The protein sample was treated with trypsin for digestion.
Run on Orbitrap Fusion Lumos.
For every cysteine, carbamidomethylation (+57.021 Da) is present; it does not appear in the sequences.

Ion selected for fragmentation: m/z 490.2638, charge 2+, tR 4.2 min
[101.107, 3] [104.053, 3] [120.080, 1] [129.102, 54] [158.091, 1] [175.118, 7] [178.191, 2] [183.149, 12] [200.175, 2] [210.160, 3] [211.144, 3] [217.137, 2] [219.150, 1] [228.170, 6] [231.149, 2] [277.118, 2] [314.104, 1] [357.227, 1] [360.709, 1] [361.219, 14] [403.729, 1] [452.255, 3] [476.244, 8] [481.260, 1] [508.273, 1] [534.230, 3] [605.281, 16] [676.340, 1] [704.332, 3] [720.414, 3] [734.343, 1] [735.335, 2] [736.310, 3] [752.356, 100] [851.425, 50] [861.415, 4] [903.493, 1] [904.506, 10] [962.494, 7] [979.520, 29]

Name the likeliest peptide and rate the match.
KVFEDSVR (confident, 99%)

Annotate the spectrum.
752.356: y6, 851.425: y7, 979.520: precursor, 605.281: y5, 361.219: y3, 476.244: y4, 175.118: y1, 228.170: b2, 211.144: b2-NH3, 101.107: a1, 210.160: b2-H2O, 735.335: y6-NH3, 277.118: int FE, 200.175: a2, 357.227: b3-H2O, 158.091: y1-NH3, 120.080: Imm-F, 734.343: y6-H2O, 481.260: precursor-H2O 2+

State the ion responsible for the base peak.
The ion y6 gives the peak at m/z 752.356; it corresponds to the last 6 residues (FEDSVR), charge 1+.

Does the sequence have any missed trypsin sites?
The missed-cleavage count is 1, with no cut after K1.

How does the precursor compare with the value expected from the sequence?
The deviation from the calculated m/z of 490.2640 is -0.4 ppm.

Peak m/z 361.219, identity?
The ion at m/z 361.219 is y3, corresponding to the last 3 residues (SVR), charge 1+.